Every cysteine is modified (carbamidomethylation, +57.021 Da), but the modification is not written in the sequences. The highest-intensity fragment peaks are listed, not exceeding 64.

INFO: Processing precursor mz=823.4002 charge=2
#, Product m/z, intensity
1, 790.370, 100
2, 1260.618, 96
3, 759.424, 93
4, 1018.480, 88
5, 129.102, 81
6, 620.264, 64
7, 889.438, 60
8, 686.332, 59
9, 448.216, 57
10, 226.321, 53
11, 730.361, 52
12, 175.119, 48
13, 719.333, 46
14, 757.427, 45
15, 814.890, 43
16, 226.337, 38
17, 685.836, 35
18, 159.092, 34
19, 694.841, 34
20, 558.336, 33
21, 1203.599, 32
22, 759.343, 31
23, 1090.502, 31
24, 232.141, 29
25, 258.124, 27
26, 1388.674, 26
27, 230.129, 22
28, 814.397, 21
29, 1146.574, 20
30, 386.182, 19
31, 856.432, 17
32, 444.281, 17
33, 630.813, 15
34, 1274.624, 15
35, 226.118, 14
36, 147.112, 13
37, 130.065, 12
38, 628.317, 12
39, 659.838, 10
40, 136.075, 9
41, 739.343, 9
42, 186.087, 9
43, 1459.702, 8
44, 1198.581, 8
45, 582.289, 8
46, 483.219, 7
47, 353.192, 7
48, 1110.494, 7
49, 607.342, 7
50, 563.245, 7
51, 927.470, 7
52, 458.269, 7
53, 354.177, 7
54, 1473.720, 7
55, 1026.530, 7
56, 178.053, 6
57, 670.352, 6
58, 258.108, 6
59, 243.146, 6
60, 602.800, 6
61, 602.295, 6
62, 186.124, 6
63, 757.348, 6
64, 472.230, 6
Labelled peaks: 175.119 is y1, 232.141 is y2, 448.216 is y4, 563.245 is y5, 620.264 is y6, 719.333 is y7, 790.370 is y8, 889.438 is y9, 1018.480 is y10, 1146.574 is y11, 1203.599 is y12, 1260.618 is y13, 630.813 is y13²⁺, 1388.674 is y14, 694.841 is y14²⁺, 1459.702 is y15, 730.361 is y15²⁺, 258.124 is b2, 386.182 is b3, 628.317 is b6, 856.432 is b8, 927.470 is b9, 1026.530 is b10, 1198.581 is b12, 685.836 is y14-H2O²⁺, 686.332 is y14-NH3²⁺, 230.129 is a2, 814.397 is precursor-H2O²⁺, 814.890 is precursor-NH3²⁺, 186.087 is internal QG, 186.124 is internal GK, 243.146 is internal GGK, 159.092 is imm(W)
Putative IDs:
- WAQGGKEVAVGDSEGR (0.99)
Molecular formula: C69H108N22O25
Backbone bonds with an ion: 14 of 15
Measured neutral mass: 1644.786 Da

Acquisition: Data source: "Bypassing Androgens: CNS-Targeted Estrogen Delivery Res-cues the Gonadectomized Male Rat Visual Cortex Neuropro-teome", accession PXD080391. The sample originates from Rattus norvegicus. Sample conditions: strain: Brown Norway; material: visual cortex. Enzyme used for proteolysis: trypsin. Which instrument? Orbitrap Exploris 480.